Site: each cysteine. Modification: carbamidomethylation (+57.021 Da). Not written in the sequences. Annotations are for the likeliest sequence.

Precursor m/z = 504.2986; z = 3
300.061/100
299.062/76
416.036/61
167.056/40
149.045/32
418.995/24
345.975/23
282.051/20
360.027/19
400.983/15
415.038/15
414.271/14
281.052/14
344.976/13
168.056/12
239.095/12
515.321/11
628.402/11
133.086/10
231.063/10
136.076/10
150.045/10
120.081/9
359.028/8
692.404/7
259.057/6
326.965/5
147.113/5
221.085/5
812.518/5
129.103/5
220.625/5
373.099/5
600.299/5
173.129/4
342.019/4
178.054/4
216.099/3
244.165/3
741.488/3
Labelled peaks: y1 +K at 147.113; y4 +PVA at 414.271; y5 +T at 515.321; y6 +L at 628.402; y7 +L at 741.488; y8 +A at 812.518; b2 +SQ at 216.099; b6 at 600.299; y1-H2O at 129.103
Best candidate: SQAEALVALLTPVAK (high, 90%)
PTMs: none; Formula: C68H119N17O21; Calculated mass: 1509.8766 Da; Error: -1.8 ppm; Intensity explained: 9%; Cleavages seen: 8 of 14; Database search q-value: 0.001; Observed mass: 1509.874 Da

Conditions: Enzyme used for proteolysis: trypsin. Charge deconvolution was applied to those fragments whose charge was readable.